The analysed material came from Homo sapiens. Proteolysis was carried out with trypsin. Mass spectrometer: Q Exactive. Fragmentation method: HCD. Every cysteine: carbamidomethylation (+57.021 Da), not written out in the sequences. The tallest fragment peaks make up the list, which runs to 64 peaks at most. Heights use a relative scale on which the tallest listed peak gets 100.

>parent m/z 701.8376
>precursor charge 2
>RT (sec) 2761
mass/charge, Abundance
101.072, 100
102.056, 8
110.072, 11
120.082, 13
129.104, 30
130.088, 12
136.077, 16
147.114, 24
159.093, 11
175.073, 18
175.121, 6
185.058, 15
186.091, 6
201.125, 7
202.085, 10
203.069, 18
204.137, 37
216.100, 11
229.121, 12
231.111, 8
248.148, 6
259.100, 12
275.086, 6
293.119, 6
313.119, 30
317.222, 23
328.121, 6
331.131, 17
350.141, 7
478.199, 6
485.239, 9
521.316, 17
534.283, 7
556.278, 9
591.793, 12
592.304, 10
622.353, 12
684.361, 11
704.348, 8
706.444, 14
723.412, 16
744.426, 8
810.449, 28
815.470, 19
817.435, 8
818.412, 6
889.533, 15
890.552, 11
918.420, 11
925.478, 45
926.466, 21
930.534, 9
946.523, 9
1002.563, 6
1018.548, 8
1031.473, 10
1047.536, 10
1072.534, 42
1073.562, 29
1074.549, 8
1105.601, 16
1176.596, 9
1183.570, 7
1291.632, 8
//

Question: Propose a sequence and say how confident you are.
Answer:
1) DSQFDSTTGFLGK - near certain

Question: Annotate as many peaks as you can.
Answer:
mz,ion
101.07,imm Q
120.08,imm F
129.10,y1-H2O
130.09,y1-NH3
147.11,y1
175.07,a2
185.06,b2-H2O
203.07,b2
204.14,y2
216.10,int SQ
313.12,b3-H2O
317.22,y3
331.13,b3
350.14,int FDS
478.20,b4
521.32,y5
591.79,y11-H2O²⁺
592.30,y11-NH3²⁺
622.35,y6
723.41,y7
810.45,y8
925.48,y9
1072.53,y10
1183.57,y11-NH3

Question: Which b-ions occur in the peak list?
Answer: b2, b3 and b4.

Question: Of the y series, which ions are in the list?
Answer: y1, y2, y3, y5, y6, y7, y8, y9 and y10.

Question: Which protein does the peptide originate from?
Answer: BET1 homolog (BET1, O15155), residues 68 to 80.

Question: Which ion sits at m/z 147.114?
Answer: Peak m/z 147.114 -> y1: the last residue (K), charge 1+.